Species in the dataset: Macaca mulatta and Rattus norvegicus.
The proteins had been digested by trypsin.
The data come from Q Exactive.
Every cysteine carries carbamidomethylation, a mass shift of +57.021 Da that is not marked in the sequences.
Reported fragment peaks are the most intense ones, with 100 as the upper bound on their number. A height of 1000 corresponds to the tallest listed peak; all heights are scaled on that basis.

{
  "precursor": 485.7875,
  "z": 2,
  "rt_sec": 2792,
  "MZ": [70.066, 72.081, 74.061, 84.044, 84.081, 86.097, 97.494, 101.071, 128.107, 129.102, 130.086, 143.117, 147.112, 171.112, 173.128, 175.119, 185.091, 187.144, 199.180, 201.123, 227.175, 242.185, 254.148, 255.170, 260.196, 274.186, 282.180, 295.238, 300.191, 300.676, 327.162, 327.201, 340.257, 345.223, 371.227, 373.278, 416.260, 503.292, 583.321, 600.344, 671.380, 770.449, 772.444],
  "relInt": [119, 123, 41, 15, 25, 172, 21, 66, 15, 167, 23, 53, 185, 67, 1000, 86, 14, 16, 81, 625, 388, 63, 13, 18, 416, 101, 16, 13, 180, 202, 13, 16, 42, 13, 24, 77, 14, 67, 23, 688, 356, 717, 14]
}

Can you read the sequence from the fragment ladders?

With a charge of 2+, the precursor at m/z 485.7875 amounts to 969.560 Da as a neutral molecule.

y ladder as read from the C-terminus, with water plus a proton (19.018) as the base:
y1 175.119: +156.101 = R
y3 345.223: +170.104 = possibly A + V, or G + L/I
y4 416.260: +71.037 = A
y5 503.292: +87.032 = S
y6 600.344: +97.052 = P
y7 671.380: +71.036 = A
y8 770.449: +99.069 = V
Interval from the last y ion to the full peptide (MH+): 200.12 = possibly L/I + S, or T + V

b series, N-terminal residue first, counted from a proton (1.007):
b2 201.123: +200.116 = possibly L/I + S, or T + V
b3 300.191: +99.068 = V
b4 371.227: +71.036 = A

Combined: <gap 200.116>VAPSA<gap 170.104>R. These steps give only the mass of each gap.

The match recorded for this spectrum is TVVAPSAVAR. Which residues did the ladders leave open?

Gap 200.116 -> TV (200.116)
Gap 170.104 -> VA (170.106)
Total: 969.561 Da calculated, 969.560 Da from the precursor.

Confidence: 99%
Fragment assignments: 175.119 y1+, 345.223 y3+, 416.260 y4+, 503.292 y5+, 600.344 y6+, 300.676 y6++, 671.380 y7+, 770.449 y8+, 201.123 b2+, 300.191 b3+, 371.227 b4+, 583.321 y6-NH3+, 282.180 b3-H2O+, 74.061 a1+, 173.128 a2+, 143.117 int VA-CO, 171.112 int VA, 185.091 int PS, 70.066 imm P, 72.081 imm V